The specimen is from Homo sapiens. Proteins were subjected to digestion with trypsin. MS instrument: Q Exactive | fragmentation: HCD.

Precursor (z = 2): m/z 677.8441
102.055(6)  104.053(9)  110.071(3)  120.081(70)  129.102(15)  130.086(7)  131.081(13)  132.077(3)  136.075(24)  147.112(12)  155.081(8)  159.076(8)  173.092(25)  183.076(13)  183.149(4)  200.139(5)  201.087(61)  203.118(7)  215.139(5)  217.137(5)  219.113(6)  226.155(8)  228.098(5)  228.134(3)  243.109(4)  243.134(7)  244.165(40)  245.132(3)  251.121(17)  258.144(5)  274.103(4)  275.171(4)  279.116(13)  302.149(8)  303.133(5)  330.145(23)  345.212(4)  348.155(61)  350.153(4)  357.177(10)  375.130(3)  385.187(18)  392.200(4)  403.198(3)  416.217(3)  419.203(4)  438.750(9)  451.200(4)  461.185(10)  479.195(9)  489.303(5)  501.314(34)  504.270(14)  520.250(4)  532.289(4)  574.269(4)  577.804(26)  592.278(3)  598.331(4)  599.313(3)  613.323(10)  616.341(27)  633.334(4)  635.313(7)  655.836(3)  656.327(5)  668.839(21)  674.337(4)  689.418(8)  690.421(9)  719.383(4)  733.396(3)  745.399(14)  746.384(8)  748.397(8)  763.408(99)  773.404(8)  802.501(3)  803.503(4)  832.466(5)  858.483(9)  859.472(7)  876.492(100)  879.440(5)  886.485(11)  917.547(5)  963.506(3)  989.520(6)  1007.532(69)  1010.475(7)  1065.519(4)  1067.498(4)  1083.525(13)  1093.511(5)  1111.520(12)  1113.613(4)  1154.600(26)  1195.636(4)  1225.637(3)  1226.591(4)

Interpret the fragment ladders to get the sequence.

Given a precursor m/z of 677.8441 and a charge of 2+, the neutral mass equals 1353.674 Da.

Reading from the C-terminal end, the y series starts at water plus a proton (19.018):
y1 147.112: +128.094 = K
y2 244.165: +97.053 = P
y3 345.212: +101.047 = T
y4 501.314: +156.102 = R
y5 616.341: +115.027 = D
y6 763.408: +147.067 = F
y7 876.492: +113.084 = L/I
y8 1007.532: +131.040 = M
y9 1154.600: +147.068 = F
y10 1225.637: +71.037 = A
How far from the last y ion to MH+? 129.04 = E

The b ladder begins at 1.007 (a proton) and is read from the N-terminus:
b2 201.087: +200.080 = tentatively A + E, order unknown
b3 348.155: +147.068 = F
b4 479.195: +131.040 = M
b5 592.278: +113.083 = L/I
b(n) 1010.475: +418.197 = a stretch that the mass alone does not identify
b(n) 1111.520: +101.045 = T
What is left from the last b ion to MH+ less water: 225.15 = tentatively K + P, order unknown

EAFMLFDRTPK is the matched peptide, and its calculated mass is 1353.675 Da. Note that the steps do not separate L from I.

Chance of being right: 99%
Ion assignments: 102.055 = a_1 | 104.053 = imm M | 120.081 = imm F | 129.102 = y_1-H2O | 130.086 = y_1-NH3 | 147.112 = y_1 | 173.092 = a_2 | 183.076 = b_2-H2O | 201.087 = b_2 | 217.137 = internal-ML-CO | 219.113 = internal-AF | 226.155 = y_2-H2O | 244.165 = y_2 | 245.132 = internal-ML | 251.121 = internal-FM-CO | 279.116 = internal-FM | 330.145 = b_3-H2O | 345.212 = y_3 | 348.155 = b_3 | 350.153 = internal-AFM | 392.200 = internal-FML | 419.203 = internal-FDR | 438.750 = y_7++ | 451.200 = a_4 | 461.185 = b_4-H2O | 479.195 = b_4 | 501.314 = y_4 | 504.270 = y_8++ | 520.250 = internal-FDRT | 532.289 = internal-LFDR | 574.269 = b_5-H2O | 577.804 = y_9++ | 592.278 = b_5 | 598.331 = y_5-H2O | 599.313 = y_5-NH3 | 613.323 = y_10++ | 616.341 = y_5 | 668.839 = precursor-H2O++ | 745.399 = y_6-H2O | 746.384 = y_6-NH3 | 763.408 = y_6 | 858.483 = y_7-H2O | 859.472 = y_7-NH3 | 876.492 = y_7 | 989.520 = y_8-H2O | 1007.532 = y_8 | 1010.475 = b_8 | 1083.525 = a_9 | 1093.511 = b_9-H2O | 1111.520 = b_9 | 1154.600 = y_9 | 1225.637 = y_10
Further peaks fit a co-eluting peptide: LENIIVTDVDPK, 2+, precursor 678.37. Ions: 243.134 = b_2 | 357.177 = b_3 | 674.337 = y_6 | 773.404 = y_7 | 886.485 = y_8 | 1113.613 = y_10